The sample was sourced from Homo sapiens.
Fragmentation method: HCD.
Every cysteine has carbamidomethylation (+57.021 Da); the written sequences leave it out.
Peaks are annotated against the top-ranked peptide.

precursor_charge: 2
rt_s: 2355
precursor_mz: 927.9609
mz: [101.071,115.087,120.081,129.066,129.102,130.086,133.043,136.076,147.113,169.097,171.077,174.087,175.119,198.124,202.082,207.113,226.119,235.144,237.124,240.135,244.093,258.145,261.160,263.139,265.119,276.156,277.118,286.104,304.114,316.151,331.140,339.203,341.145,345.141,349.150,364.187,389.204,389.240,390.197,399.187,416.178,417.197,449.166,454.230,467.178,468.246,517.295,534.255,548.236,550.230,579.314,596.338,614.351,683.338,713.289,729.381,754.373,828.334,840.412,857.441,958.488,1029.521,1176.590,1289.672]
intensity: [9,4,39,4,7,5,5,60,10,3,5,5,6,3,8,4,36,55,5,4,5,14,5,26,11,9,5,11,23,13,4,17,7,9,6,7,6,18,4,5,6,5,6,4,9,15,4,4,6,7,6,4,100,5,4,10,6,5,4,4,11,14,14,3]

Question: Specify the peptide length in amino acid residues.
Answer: Its length is 16 residues.

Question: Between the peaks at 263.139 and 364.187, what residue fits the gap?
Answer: The peaks are 101.048 apart, matching threonine (T) with residue mass 101.048.

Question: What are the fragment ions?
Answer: y(1) +K = 147.113; y(2) +E = 276.156; y(3) +I = 389.240; y(4) +Q = 517.295; y(5) +P = 614.351; y(6) +D = 729.381; y(7) +Q = 857.441; y(8) +T = 958.488; y(9) +A = 1029.521; y(10) +F = 1176.590; y(11) +L = 1289.672; b(2) +VY = 263.139; b(3) +T = 364.187; y(1)-H2O = 129.102; y(1)-NH3 = 130.086; y(2)-H2O = 258.145; y(5)-H2O = 596.338; y(7)-NH3 = 840.412; b(5)-H2O = 548.236; a(2) = 235.144; int. PQ-CO = 198.124; int. PQ = 226.119; int. YT-CO = 237.124; int. QD = 244.093; int. LF = 261.160; int. YT = 265.119; int. TSD-H2O = 286.104; int. TSD = 304.114; int. SDL = 316.151; int. PQI = 339.203; int. QDP = 341.145; int. TQD = 345.141; int. ATQD = 416.178; int. TSDL = 417.197; int. DPQI = 454.230; int. YTSD = 467.178; int. PQIE = 468.246; immonium Q = 101.071; immonium F = 120.081; immonium Y = 136.076

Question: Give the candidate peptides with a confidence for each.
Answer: VYTSDLFATQDPQIEK, probability 99%